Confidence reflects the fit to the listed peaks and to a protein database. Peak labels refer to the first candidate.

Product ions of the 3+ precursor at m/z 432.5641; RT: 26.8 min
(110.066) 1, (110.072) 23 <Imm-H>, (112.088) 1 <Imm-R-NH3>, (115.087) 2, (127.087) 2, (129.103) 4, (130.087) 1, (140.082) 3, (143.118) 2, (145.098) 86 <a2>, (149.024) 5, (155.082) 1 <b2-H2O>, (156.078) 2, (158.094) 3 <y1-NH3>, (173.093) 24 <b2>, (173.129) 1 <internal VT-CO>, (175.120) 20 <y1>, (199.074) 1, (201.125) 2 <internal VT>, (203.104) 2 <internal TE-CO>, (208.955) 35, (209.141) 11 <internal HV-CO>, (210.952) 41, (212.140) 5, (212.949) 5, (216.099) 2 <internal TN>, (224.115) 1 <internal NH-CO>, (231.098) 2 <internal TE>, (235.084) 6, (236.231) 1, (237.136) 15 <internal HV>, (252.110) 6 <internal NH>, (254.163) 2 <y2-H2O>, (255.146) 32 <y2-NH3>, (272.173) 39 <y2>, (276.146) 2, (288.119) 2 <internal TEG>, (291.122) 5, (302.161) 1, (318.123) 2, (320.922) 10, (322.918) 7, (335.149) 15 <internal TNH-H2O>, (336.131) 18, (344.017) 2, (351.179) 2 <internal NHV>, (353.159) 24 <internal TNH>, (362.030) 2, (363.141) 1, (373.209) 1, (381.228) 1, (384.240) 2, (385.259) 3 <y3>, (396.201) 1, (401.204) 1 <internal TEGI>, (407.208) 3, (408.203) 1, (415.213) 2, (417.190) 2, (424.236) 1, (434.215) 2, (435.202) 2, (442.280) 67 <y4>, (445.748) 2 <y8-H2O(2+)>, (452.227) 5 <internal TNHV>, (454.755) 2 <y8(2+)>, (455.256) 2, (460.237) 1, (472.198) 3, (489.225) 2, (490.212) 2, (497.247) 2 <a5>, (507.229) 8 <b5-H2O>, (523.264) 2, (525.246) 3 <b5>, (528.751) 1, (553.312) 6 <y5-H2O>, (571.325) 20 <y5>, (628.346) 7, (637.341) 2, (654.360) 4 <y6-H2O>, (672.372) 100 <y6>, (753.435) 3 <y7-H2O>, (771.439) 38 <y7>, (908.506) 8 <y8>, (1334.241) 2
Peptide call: TATNHVTEGIPR
Assignment confidence: 99%
Modified residues: none
Elemental formula: C54H90N18O19
Theoretical neutral mass: 1294.6630 Da
Protein match: TRAF-type zinc finger domain-containing protein 1 (TRAFD1, O14545)
Measured neutral mass: 1294.670 Da
Order not shown by the fragments: T1-A2, T3-N4

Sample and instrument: The analysed material came from Homo sapiens. The spectra were recorded with HCD fragmentation.